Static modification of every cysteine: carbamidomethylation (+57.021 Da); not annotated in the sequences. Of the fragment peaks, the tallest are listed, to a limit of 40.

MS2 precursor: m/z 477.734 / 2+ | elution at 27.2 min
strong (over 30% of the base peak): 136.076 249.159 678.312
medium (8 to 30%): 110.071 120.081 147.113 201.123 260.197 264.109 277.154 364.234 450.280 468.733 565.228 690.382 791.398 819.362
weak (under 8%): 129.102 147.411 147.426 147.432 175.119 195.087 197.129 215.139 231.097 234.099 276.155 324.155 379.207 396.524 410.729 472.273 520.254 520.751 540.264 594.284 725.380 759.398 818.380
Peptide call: YILCEEK - very high, 98%
Modifications: only the fixed ones
Elemental formula: C42H67N9O14S
Intensity explained: 59%
Measured neutral mass: 953.453 Da
Annotation:
129.102 → y1-H2O
136.076 → imm Y
147.113 → y1
249.159 → a2
276.155 → y2
277.154 → b2
565.228 → y4
678.312 → y5
791.398 → y6

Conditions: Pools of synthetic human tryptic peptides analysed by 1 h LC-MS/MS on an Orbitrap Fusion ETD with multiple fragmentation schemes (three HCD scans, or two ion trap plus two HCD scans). Conditions of this sample: run type: standard. The data were collected using HCD fragmentation. Source: synthetic peptides.